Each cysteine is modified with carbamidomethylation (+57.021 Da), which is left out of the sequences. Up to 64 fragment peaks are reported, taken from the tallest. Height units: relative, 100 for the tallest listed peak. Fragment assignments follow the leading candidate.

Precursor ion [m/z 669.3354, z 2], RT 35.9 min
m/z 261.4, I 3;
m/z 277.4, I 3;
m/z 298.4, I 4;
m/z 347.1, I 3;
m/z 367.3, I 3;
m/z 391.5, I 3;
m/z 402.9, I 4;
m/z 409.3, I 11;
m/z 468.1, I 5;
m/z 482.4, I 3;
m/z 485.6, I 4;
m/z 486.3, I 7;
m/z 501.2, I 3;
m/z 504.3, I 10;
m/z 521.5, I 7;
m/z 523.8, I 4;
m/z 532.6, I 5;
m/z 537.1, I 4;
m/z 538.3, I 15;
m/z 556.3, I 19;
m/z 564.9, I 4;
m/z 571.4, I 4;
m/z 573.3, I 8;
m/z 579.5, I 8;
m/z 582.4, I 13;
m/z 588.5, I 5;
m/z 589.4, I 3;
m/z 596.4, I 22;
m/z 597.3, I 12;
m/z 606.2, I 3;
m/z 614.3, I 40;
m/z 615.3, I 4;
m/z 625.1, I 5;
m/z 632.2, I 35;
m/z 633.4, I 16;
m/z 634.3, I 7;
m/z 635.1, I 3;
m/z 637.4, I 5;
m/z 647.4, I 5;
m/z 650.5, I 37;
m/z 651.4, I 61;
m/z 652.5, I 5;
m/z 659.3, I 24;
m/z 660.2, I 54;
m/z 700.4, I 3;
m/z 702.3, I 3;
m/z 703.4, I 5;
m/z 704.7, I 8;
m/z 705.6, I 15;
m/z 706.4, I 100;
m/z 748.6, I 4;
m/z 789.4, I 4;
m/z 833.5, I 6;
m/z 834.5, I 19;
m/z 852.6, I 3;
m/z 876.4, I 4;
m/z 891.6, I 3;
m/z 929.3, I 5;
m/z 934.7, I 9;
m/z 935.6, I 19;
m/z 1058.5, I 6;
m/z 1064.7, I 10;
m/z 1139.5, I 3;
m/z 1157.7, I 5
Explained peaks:
706.4	y6
660.2	prec-H2O++
614.3	b6-H2O
632.2	b6
834.5	y7
935.6	y8
633.4	b6 13C
538.3	y4
582.4	y10++
409.3	y3
504.3	b5
1064.7	y9
486.3	b5-H2O
1058.5	b10
1157.7	b11
929.3	b9
1139.5	b11-H2O
Ranking: {"SSVETQPAEEVR[+6.0201]": 0.99}
Modified residues: a heavy SILAC label on R12; Chemical formula: C48[13C]6H90N16O23; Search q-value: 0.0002; Protein match: Band 4.1-like protein 2 (Epb41l2, O70318); Residues: 152-163; Protein's organism: Mus musculus; Measured neutral mass: 1336.656 Da; Residues whose order the peaks leave open: P7-A8

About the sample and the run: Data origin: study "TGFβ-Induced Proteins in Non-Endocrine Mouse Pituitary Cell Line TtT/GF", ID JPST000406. The sample was taken from Mus musculus. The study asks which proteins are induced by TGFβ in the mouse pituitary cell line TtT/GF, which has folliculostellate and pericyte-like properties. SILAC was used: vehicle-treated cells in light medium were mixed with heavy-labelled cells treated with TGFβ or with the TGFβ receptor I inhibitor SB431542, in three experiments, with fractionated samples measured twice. Enzymatic digestion was performed using trypsin. The mass spectrometer was LTQ Orbitrap. Fragment m/z values are accurate only to about 0.5.